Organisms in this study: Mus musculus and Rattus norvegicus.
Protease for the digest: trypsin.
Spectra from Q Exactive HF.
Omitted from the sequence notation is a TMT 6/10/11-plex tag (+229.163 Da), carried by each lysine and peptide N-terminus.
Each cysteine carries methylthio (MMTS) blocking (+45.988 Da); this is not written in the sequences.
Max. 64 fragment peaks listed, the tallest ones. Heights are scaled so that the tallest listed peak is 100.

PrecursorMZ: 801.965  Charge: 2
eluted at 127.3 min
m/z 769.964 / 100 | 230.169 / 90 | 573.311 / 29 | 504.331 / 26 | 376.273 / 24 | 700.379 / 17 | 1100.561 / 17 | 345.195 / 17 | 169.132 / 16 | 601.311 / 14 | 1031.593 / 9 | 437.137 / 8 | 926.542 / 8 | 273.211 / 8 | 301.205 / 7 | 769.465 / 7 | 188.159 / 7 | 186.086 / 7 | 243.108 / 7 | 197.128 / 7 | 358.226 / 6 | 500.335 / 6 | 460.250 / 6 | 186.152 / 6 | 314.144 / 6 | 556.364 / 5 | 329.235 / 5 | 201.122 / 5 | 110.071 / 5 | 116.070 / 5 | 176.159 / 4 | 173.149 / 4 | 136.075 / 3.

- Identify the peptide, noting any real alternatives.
  DQGAVLLGPM[+15.9949]K (confidence 99%)

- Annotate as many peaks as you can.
  769.96 → prec-64^2
230.17 → tag ion
376.27 → y1
700.38 → b5
345.20 → b1
601.31 → b4
926.54 → b7
556.36 → y3-64

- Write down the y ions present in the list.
  y1.